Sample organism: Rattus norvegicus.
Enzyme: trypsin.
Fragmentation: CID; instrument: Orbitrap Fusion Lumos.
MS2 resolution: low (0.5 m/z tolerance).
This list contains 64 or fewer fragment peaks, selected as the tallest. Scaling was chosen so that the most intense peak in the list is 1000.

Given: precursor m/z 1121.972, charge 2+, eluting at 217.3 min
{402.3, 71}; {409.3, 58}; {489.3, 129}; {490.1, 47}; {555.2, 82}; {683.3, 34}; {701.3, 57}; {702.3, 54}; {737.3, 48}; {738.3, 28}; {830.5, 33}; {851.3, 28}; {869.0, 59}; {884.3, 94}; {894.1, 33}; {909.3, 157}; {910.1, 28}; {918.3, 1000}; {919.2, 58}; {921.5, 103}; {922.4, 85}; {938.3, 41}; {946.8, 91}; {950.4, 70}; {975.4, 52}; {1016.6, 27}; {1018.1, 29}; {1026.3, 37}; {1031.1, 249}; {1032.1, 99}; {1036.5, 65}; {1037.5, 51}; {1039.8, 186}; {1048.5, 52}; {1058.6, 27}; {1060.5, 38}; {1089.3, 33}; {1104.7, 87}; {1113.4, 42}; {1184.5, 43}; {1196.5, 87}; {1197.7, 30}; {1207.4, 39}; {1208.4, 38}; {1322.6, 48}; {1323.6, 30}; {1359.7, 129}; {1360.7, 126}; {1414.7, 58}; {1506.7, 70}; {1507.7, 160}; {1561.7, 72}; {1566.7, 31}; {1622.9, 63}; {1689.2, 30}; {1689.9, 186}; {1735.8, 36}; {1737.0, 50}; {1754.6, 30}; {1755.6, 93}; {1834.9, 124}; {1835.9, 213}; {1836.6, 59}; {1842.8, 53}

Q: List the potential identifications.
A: [TMT6plex]-TASPDGYDC[Carbamidomethyl]YFDNVGGEF
Confidence: 99%

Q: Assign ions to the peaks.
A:
b2	402.3
y4	409.3
b3	489.3
b3 iso1	490.1
b5-H2O	683.3
b5	701.3
y7	737.3
y7 iso1	738.3
y8	884.3
b7	921.5
b8	1036.5
b8 iso1	1037.5
b9	1196.5
b9 iso1	1197.7
y10	1207.4
y11	1322.6
y11 iso1	1323.6
b10	1359.7
b10 iso1	1360.7
b11	1506.7
b13	1735.8
y15	1754.6
b14	1834.9